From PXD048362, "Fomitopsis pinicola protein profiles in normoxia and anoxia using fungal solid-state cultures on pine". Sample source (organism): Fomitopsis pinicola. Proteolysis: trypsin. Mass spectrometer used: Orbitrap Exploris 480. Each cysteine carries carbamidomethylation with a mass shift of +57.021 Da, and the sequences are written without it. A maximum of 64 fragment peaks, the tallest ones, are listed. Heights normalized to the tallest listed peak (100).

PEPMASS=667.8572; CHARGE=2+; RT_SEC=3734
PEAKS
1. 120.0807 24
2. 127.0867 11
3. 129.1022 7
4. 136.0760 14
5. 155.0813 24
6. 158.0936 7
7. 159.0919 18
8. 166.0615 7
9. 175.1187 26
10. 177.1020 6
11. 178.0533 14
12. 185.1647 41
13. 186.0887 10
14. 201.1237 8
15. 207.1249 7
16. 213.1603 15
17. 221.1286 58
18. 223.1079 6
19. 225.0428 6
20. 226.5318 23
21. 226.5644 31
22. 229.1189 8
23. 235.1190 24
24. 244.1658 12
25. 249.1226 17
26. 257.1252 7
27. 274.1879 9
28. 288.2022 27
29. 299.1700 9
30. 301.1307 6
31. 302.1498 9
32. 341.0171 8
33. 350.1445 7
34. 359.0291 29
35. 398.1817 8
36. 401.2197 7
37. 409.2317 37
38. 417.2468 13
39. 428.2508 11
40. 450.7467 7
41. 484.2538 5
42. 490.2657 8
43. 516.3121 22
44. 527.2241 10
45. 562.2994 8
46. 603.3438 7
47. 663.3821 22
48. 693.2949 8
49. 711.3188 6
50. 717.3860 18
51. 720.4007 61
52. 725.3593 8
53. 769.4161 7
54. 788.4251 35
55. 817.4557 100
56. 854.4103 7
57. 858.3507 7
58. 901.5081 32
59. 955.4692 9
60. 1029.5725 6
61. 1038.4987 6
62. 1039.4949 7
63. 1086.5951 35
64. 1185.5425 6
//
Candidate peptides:
- TFGQLANLSEVR (99%)
Share of listed intensity explained: 27%; Backbone bonds with an ion: 9 of 11; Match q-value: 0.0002; Order not shown by the fragments: T1-F2, S9-E10
Matched peaks: 175.1187 (y1) | 274.1879 (y2) | 490.2657 (y4) | 603.3438 (y5) | 717.3860 (y6) | 788.4251 (y7) | 901.5081 (y8) | 1029.5725 (y9) | 1086.5951 (y10) | 249.1226 (b2) | 158.0936 (y1-NH3) | 221.1286 (a2) | 299.1700 (internal-GQL) | 120.0807 (imm. F)
Apparently also in the isolation window: VLDPHYETTEPGFVELR, charge 3, m/z 668.00; its peaks: 213.1603 (b2) | 288.2022 (y2) | 417.2468 (y3) | 516.3121 (y4) | 562.2994 (b5) | 663.3821 (y5) | 720.4007 (y6) | 725.3593 (b6) | 817.4557 (y7) | 1185.5425 (b10)